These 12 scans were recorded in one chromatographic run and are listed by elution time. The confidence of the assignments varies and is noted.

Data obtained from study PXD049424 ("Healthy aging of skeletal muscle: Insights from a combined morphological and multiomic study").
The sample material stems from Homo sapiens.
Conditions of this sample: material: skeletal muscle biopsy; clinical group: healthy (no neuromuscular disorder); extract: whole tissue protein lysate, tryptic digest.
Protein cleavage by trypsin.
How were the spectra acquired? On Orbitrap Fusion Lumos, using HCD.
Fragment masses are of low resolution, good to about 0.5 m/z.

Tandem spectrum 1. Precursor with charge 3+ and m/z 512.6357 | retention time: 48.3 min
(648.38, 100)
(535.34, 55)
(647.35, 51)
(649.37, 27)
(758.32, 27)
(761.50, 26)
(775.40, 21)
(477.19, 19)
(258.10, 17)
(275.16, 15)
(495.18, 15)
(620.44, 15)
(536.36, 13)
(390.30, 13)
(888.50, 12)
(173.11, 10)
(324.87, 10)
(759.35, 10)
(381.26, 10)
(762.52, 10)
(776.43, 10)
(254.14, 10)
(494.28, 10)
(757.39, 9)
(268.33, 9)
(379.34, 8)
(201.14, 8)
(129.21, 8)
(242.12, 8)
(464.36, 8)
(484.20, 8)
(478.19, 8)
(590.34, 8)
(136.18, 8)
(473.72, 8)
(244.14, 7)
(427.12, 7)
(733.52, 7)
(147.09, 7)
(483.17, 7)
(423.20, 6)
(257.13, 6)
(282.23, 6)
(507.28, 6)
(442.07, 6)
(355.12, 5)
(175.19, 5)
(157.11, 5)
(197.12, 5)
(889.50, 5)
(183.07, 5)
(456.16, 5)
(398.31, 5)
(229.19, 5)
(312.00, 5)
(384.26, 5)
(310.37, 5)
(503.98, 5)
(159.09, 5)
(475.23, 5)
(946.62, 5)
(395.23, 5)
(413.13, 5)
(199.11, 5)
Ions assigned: y1 at 147.09, b2 at 254.14, y2-H2O at 257.13, y2-NH3 at 258.10, b5^2 at 268.33, y2 at 275.16, b6^2 at 324.87, y7-H2O^2 at 379.34, b7^2 at 381.26, y3 at 390.30, b4 at 464.36, b9^2 at 473.72, y4 at 477.19, y4 iso1 at 478.19, b5 at 535.34, b5 iso1 at 536.36, y5 at 590.34, a6 at 620.44, y6 at 647.35, b6 at 648.38, b6 iso1 at 649.37, y7-H2O at 757.39, y7-NH3 at 758.32, y7-NH3 iso1 at 759.35, b7 at 761.50, b7 iso1 at 762.52, y7 at 775.40, y7 iso1 at 776.43, y8 at 888.50, b9 at 946.62
ID: PRPIAILQGLSDQK (prob. 99%)

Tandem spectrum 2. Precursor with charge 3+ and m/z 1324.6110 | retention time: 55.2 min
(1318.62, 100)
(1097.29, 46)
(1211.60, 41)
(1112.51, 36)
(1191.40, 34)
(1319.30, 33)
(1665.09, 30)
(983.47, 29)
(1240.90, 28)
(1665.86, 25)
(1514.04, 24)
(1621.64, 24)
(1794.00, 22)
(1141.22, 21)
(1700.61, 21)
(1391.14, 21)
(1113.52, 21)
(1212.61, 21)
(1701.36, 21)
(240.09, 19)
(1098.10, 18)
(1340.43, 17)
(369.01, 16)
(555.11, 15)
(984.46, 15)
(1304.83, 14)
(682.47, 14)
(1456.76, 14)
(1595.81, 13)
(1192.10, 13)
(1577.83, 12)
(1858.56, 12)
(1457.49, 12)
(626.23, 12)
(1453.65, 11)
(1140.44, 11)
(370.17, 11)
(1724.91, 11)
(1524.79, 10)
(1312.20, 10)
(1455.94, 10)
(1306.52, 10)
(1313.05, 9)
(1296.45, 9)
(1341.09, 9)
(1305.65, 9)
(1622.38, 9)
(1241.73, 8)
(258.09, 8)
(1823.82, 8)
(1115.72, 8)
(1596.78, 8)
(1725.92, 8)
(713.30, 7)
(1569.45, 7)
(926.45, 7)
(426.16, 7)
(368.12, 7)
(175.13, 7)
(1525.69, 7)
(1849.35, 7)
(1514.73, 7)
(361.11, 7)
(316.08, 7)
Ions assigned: y1 at 175.13, b2-NH3 at 240.09, y3 at 361.11, b3-H2O at 368.12, b4-NH3 at 426.16, b5-NH3 at 555.11, b6-NH3 at 626.23, y6 at 682.47, b7-NH3 at 713.30, y8 at 926.45, y9 at 983.47, y9 iso1 at 984.46, y21^2 at 1097.29, y10 at 1112.51, y10 iso1 at 1113.52, y22^2 at 1140.44, b11 or y23^2 at 1191.40, y11 at 1211.60, y11 iso1 at 1212.61, y24^2 at 1240.90, y25^2 at 1304.83, y12-H2O at 1306.52, precursor-H2O^3 at 1318.62, y26^2 at 1340.43, y27^2 at 1391.14, y13 at 1453.65, y29^2 at 1514.04, y14 at 1524.79, y14 iso1 at 1525.69, y30^2 or y15-H2O at 1577.83, y15 at 1595.81, y15 iso1 at 1596.78, y31^2 at 1621.64, y32^2 at 1665.09, y33^2 at 1700.61, y16 at 1724.91, y16 iso1 at 1725.92, y17 at 1823.82
ID: QQEGEASSQDMTAQVTSPSGKVEAAEIVEGEDSAYSVR selected as M+1 (prob. 60%); else QQEGEASSQDMTAQ[Deamidated]VTSPSGKVEAAEIVEGEDSAYSVR (prob. 20%); else Q[Deamidated]QEGEASSQDMTAQVTSPSGKVEAAEIVEGEDSAYSVR (prob. 5%)

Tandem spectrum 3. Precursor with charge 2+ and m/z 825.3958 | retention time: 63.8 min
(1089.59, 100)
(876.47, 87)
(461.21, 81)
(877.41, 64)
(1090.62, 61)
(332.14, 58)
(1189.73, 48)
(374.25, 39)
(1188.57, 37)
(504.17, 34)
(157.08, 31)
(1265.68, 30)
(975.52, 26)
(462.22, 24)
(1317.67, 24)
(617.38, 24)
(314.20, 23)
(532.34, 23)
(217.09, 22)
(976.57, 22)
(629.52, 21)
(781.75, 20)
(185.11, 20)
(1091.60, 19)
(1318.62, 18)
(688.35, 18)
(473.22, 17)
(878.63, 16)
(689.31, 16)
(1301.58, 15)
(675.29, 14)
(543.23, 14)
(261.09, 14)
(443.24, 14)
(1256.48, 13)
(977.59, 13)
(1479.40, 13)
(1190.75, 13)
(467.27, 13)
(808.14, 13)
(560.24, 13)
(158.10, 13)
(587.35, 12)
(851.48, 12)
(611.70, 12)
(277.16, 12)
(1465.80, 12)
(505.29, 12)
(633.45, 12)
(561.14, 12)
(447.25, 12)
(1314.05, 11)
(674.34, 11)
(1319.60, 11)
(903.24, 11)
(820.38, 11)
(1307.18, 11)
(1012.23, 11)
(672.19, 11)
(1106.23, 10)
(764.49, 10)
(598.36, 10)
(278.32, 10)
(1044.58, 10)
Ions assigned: a2 at 157.08, b2 at 185.11, y2 at 261.09, b3-H2O or y3-H2O at 314.20, b3 or y3 at 332.14, b4-H2O at 443.24, y4 at 447.25, b4 at 461.21, b4 iso1 at 462.22, y5 at 504.17, y5 iso1 at 505.29, a5 at 532.34, b5 at 560.24, y6 at 617.38, b6 at 675.29, y7 at 688.35, y9 at 876.47, y10 at 975.52, y12 at 1189.73, y12 iso1 at 1190.75, b13-NH3 or y13-NH3 at 1301.58, y13 or b13 at 1318.62, y14 at 1465.80
ID: SPFEVN[Deamidated]VGMALGDANK (prob. 75%)

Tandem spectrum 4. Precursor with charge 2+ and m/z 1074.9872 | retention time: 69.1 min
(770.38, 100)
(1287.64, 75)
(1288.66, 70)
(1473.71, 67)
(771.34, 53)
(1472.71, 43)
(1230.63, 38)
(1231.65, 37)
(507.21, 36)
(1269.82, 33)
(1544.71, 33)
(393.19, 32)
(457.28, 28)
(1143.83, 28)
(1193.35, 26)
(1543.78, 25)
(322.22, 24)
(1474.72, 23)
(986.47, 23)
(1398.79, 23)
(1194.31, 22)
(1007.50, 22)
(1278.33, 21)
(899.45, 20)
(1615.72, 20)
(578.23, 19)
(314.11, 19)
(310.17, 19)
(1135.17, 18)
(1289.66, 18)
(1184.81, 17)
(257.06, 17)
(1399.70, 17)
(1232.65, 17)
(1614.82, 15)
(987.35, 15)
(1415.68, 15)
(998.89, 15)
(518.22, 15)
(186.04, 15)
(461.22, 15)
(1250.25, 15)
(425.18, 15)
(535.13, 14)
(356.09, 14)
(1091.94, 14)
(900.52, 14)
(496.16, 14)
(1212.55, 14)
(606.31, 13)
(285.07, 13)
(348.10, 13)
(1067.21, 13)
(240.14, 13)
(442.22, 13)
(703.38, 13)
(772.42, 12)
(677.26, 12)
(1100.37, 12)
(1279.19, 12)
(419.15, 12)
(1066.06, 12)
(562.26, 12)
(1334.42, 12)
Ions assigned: y2 at 310.17, b3 at 322.22, a4 at 393.19, y3 at 457.28, a5 at 507.21, b5-NH3 at 518.22, b5 at 535.13, a6 at 578.23, b6 at 606.31, b7 at 677.26, y6 at 770.38, y6 iso1 at 771.34, y7 at 899.45, y7 iso1 at 900.52, y8 at 986.47, y8 iso1 at 987.35, precursor-H2O^2 at 1066.06, y10-H2O at 1212.55, y10 at 1230.63, y10 iso1 at 1231.65, y11 at 1287.64, y11 iso1 at 1288.66, y12 at 1415.68, y13 at 1472.71, y14 at 1543.78, y15 at 1614.82
ID: VC[+47.9847]AVNAAGQGPFSEPSEFYK (prob. 35%)

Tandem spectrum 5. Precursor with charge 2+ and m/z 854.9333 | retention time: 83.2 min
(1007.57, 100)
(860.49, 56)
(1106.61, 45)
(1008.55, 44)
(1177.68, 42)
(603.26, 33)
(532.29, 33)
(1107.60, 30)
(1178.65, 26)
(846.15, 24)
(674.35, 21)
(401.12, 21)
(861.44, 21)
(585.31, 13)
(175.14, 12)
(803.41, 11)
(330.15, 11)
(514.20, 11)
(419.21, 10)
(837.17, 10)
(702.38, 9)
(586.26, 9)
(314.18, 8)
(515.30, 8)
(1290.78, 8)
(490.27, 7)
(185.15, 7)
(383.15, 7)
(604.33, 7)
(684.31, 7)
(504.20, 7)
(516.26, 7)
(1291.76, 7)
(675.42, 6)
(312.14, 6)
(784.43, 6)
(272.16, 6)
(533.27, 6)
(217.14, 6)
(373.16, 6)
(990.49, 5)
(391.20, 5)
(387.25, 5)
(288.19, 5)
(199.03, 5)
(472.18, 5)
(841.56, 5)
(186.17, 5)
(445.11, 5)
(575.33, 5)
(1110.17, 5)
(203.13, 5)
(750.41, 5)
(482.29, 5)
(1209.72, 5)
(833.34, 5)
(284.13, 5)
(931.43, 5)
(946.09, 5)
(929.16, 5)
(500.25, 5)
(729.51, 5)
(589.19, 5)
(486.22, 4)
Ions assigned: y1 or a2 at 175.14, b2-H2O at 185.15, b2 at 203.13, b3-H2O at 272.16, y2 at 288.19, a4 at 391.20, b4-H2O at 401.12, b4 at 419.21, b5-H2O at 514.20, b5 or y4 at 532.29, a6 at 575.33, b6-H2O at 585.31, b6 at 603.26, b6 iso1 at 604.33, y6 or a7 at 674.35, b7-H2O at 684.31, b7 at 702.38, y7 at 803.41, precursor-H2O^2 at 846.15, y8 at 860.49, y8 iso1 at 861.44, y9-NH3 at 990.49, y9 at 1007.57, y9 iso1 at 1008.55, y10 at 1106.61, y10 iso1 at 1107.60, y11 at 1177.68, y11 iso1 at 1178.65, y12 at 1290.78, y12 iso1 at 1291.76
ID: SDSELAVFGEAAPFLR (prob. 99%)

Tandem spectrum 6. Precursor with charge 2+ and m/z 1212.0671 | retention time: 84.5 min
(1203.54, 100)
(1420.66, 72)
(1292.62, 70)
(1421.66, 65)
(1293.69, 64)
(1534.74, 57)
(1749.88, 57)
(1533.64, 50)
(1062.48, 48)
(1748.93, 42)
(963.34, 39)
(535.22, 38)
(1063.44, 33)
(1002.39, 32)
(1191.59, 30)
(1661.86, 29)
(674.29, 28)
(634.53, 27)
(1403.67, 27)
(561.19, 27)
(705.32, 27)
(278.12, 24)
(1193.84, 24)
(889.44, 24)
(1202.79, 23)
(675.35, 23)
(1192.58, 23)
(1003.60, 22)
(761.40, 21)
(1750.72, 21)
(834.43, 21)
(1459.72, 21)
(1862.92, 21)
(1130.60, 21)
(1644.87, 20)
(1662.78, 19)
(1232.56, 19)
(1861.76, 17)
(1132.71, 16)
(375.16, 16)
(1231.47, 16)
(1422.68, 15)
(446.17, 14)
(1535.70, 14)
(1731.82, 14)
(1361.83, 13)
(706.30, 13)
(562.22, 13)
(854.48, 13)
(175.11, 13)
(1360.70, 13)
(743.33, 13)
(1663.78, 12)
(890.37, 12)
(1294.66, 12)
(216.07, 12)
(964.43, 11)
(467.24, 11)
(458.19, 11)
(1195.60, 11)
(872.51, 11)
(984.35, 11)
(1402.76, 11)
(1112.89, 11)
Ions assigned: y1 at 175.11, y2 at 278.12, b3 at 375.16, b4 at 446.17, y4 at 535.22, b5 at 561.19, b5 iso1 at 562.22, b6 at 674.29, y6 at 705.32, y6 iso1 at 706.30, b7-H2O at 743.33, b7 at 761.40, y7 at 834.43, b8-NH3 at 872.51, b8 at 889.44, b8 iso1 at 890.37, y8 at 963.34, y8 iso1 at 964.43, b9-H2O at 984.35, b9 at 1002.39, y9 at 1062.48, y9 iso1 at 1063.44, b10 at 1130.60, y10 at 1191.59, y10 iso1 at 1192.58, precursor-H2O^2 at 1202.79, precursor-NH3^2 at 1203.54, b11 at 1231.47, y11 at 1292.62, y11 iso1 at 1293.69, b12 at 1360.70, b12 iso1 at 1361.83, y12-NH3 at 1403.67, y12 at 1420.66, y12 iso1 at 1421.66, b13 at 1459.72, y13 at 1533.64, y13 iso1 at 1534.74, y14 at 1661.86, y14 iso1 at 1662.78, y15-NH3 at 1731.82, y15 at 1748.93, y16 at 1861.76, y16 iso1 at 1862.92
ID: KMDADLSQLQTEVEEAVQECR selected as M+1 (prob. 90%)

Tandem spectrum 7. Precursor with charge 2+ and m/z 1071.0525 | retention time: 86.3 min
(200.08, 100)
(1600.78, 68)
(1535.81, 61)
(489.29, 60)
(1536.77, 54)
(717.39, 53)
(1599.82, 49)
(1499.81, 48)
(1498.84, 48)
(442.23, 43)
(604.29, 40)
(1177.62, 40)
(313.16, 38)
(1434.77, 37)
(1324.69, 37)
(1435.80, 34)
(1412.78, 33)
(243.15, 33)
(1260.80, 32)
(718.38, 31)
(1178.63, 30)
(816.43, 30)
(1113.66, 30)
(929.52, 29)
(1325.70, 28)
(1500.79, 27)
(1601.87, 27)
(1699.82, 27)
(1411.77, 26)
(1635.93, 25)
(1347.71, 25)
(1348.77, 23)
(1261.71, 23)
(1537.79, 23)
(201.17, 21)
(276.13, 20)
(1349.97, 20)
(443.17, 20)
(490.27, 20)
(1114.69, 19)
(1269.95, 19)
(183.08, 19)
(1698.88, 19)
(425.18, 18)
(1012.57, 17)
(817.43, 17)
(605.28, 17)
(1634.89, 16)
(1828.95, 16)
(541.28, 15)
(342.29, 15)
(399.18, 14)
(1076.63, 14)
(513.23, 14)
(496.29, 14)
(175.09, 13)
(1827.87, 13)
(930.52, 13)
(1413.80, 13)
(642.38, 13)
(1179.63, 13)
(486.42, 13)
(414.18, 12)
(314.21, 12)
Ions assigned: y1 at 175.09, b2-NH3 at 183.08, b2 at 200.08, y2 at 276.13, b3 at 313.16, a4 at 414.18, b4-NH3 at 425.18, b4 at 442.23, y4 at 489.29, y4 iso1 at 490.27, a5 at 513.23, b5 at 541.28, y5 at 604.29, y5 iso1 at 605.28, b6 at 642.38, y6 at 717.39, y6 iso1 at 718.38, y7 or b8 at 816.43, y8 at 929.52, y8 iso1 at 930.52, y9 at 1076.63, y10 at 1177.62, y10 iso1 at 1178.63, y11 at 1324.69, y11 iso1 at 1325.70, y12 at 1411.77, y13 at 1498.84, y13 iso1 at 1499.81, y14 at 1599.82, b15-NH3 at 1634.89, y15 at 1698.88, y16 at 1827.87, y16 iso1 at 1828.95
ID: AQIEVTSSFTM[Oxidation]LVIDNVTR selected as M+1 (prob. 99%)

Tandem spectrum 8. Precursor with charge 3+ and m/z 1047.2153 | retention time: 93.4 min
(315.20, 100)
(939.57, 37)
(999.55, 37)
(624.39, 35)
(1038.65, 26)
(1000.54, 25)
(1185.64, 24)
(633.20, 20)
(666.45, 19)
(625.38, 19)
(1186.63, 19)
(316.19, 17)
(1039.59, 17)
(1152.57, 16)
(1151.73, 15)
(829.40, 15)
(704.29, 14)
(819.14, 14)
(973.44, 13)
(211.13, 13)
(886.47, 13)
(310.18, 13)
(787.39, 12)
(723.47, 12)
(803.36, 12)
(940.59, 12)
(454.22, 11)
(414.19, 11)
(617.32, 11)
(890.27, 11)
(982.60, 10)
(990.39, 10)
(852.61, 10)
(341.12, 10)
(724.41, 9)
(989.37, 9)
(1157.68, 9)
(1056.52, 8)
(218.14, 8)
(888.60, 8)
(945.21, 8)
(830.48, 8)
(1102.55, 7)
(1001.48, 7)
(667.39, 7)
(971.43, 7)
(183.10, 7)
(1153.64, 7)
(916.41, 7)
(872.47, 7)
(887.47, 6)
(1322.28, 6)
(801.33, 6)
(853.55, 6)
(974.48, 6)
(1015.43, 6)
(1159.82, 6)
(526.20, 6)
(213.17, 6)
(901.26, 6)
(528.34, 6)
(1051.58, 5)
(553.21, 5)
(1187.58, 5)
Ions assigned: b2 at 213.17, y2 at 218.14, b3 at 310.18, y3 at 315.20, y4 at 414.19, b5 at 553.21, y6 at 624.39, y6 iso1 at 625.38, b6 at 666.45, b6 iso1 at 667.39, y7 at 723.47, b7 at 829.40, b7 iso1 at 830.48, y8 at 852.61, y8 iso1 at 853.55, b8 at 886.47, b8 iso1 at 887.47, y9 at 939.57, y9 iso1 at 940.59, b18^2 at 945.21, b9-NH3 at 982.60, b9 at 999.55, b9 iso1 at 1000.54, y10 at 1038.65, b10 at 1056.52, y11 at 1151.73, b11 at 1185.64, b11 iso1 at 1186.63
ID: VLPENIYGIGEPCETSDAVLVSEVPLVPAK selected as M+1 (prob. 90%)

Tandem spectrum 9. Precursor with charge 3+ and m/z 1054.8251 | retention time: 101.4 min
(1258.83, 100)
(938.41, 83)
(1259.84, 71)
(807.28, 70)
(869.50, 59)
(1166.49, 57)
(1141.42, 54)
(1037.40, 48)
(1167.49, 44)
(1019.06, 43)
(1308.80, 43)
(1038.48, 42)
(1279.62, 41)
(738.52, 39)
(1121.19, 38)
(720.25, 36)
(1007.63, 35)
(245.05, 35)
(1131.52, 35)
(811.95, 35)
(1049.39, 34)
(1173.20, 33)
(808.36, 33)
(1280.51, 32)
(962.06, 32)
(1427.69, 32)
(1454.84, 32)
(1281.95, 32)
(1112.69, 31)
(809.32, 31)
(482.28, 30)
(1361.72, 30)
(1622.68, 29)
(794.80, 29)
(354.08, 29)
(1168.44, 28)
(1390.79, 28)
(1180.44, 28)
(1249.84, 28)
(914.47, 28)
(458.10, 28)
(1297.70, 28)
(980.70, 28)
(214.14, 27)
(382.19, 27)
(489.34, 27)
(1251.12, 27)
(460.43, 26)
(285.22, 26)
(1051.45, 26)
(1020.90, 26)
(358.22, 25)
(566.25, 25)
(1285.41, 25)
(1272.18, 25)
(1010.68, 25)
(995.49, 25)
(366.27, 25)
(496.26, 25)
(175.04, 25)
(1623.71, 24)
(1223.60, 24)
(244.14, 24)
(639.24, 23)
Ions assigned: y1 at 175.04, y2-H2O at 214.14, b2 at 245.05, b3 at 358.22, y6 at 720.25, y7 at 807.28, y7 iso1 at 808.36, y8 at 938.41, y9 at 1037.40, b19^2 at 1112.69, y10 at 1166.49, y10 iso1 at 1167.49, y11 at 1279.62, y11 iso1 at 1280.51
ID: FPLYNLGFGHNVDFNFLEVMSMENNGR selected as M+1 (prob. 55%); else FPLYN[Deamidated]LGFGHNVDFNFLEVMSMENNGR (prob. 15%); else FPLYNLGFGHN[Deamidated]VDFNFLEVMSMENNGR (prob. 15%)

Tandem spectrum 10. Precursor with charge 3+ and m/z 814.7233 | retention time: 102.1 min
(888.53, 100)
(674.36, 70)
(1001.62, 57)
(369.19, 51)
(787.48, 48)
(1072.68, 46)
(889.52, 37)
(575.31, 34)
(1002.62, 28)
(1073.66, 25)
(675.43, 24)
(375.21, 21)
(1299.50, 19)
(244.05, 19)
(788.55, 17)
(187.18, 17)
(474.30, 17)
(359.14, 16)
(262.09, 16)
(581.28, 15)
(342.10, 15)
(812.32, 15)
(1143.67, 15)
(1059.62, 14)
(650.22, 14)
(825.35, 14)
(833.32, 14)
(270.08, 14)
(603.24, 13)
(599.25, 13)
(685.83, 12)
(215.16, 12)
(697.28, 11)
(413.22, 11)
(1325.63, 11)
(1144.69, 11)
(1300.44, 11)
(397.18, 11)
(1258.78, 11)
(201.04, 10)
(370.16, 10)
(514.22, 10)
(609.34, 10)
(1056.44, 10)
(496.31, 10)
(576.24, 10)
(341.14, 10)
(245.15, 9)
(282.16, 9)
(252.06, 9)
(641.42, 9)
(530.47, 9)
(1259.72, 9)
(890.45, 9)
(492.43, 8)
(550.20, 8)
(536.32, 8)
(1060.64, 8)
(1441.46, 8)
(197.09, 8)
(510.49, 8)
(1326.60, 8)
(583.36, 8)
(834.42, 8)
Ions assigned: b2 at 201.04, y2-H2O at 244.05, y2 at 262.09, b3-H3PO4 at 270.08, b4-H3PO4 at 369.19, b4-H3PO4 iso1 at 370.16, y3 at 375.21, y4 at 474.30, b5-H2O at 550.20, y5 at 575.31, y5 iso1 at 576.24, b6-H3PO4 at 599.25, b11-H2O^2 at 641.42, b11^2 at 650.22, y6 at 674.36, y6 iso1 at 675.43, b12^2 at 685.83, b6 at 697.28, y7 at 787.48, y7 iso1 at 788.55, b7 at 812.32, y8 at 888.53, y8 iso1 at 889.52, y9 at 1001.62, y9 iso1 at 1002.62, b9 at 1056.44, y10 at 1072.68, y10 iso1 at 1073.66, y11 at 1143.67, y11 iso1 at 1144.69, y12 at 1258.78, y12 iso1 at 1259.72, b11 at 1299.50, b11 iso1 at 1300.44, b13 at 1441.46
ID: LSS[Phospho]VTEDEDQDAALTIVTVLDK (prob. 75%); else LSSVT[Phospho]EDEDQDAALTIVTVLDK (prob. 10%); else LS[Phospho]SVTEDEDQDAALTIVTVLDK (prob. 10%)
The site of the modification is ambiguous.

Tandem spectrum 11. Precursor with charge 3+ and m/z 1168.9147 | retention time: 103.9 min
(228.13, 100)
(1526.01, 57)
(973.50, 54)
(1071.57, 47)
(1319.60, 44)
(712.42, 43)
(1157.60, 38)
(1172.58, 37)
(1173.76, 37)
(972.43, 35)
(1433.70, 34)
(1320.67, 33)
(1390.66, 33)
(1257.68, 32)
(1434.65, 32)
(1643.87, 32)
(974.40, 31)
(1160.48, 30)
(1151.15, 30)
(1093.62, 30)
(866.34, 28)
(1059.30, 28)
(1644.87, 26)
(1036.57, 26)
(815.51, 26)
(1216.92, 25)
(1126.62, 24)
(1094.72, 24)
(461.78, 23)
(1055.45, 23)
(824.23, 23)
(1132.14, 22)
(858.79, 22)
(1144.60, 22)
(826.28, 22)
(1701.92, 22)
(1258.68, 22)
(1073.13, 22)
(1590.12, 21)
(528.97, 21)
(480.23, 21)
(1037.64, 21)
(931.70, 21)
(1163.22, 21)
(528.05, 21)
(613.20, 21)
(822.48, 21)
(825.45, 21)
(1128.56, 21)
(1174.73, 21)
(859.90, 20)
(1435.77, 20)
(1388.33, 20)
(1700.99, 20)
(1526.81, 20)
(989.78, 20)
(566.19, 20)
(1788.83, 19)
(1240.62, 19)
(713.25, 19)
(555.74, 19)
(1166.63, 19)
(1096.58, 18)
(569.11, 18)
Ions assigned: b2 at 228.13, y4 at 480.23, y6 at 712.42, y6 iso1 at 713.25, y14^2 at 822.48, y7 at 825.45, b15^2 at 858.79, b25^3 at 931.70, y8 at 972.43, b9 at 1055.45, y9 at 1071.57, b10 at 1126.62, b21-H2O^2 at 1157.60, b21^2 at 1166.63, y10 at 1172.58, b22^2 or y22-NH3^2 at 1216.92, b11-NH3 at 1240.62, b11 at 1257.68, b11 iso1 at 1258.68, y11 at 1319.60, y11 iso1 at 1320.67, y12 at 1433.70, y12 iso1 at 1434.65, y14 at 1643.87, y14 iso1 at 1644.87, y15 at 1700.99, y15 iso1 at 1701.92
ID: LNVKNEELDAMMKEASGPINFTVFLTMFGEK selected as M+1 (prob. 80%)

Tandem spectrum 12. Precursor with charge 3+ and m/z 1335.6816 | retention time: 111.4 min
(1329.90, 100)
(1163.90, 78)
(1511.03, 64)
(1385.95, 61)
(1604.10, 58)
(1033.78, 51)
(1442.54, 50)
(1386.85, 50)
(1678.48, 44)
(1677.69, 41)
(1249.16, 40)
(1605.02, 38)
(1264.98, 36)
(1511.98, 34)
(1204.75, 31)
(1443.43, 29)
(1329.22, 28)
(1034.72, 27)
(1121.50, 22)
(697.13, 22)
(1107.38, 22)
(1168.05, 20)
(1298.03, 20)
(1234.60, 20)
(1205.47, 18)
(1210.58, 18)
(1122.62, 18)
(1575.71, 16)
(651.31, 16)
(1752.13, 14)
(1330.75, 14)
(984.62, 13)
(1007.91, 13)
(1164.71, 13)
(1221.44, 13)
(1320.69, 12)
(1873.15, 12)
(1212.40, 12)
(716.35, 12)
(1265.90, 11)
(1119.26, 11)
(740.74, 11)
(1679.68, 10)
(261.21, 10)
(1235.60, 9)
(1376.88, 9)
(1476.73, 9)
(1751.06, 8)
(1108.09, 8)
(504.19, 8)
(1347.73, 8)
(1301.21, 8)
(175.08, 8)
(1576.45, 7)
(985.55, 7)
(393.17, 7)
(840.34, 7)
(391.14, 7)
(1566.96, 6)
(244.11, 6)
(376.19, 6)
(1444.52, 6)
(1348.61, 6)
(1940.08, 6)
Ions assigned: y1 at 175.08, b2 at 261.21, b3 at 376.19, b4 at 504.19, b5 at 651.31, y11^2 at 697.13, y6 at 716.35, y12^2 at 740.74, b8 at 984.62, y26^3 at 1007.91, y18^2 at 1033.78, y19^2 at 1107.38, b9 at 1121.50, b9 iso1 at 1122.62, y20^2 at 1163.90, y31^3 at 1210.58, y21-H2O^2 at 1212.40, y21^2 at 1221.44, b10 at 1234.60, b10 iso1 at 1235.60, y22^2 at 1264.98, y23^2 at 1329.22, b11 at 1347.73, b11 iso1 at 1348.61, y24-H2O^2 at 1376.88, y24^2 at 1385.95, y25^2 at 1442.54, b12 at 1476.73, y26^2 at 1511.03, y27^2 at 1575.71, y28^2 at 1604.10, y29^2 at 1677.69, y30^2 at 1751.06
ID: LFDQFFGEHLLESDLFPTSTSLSPFYLRPPSFLR selected as M+1 (prob. 85%)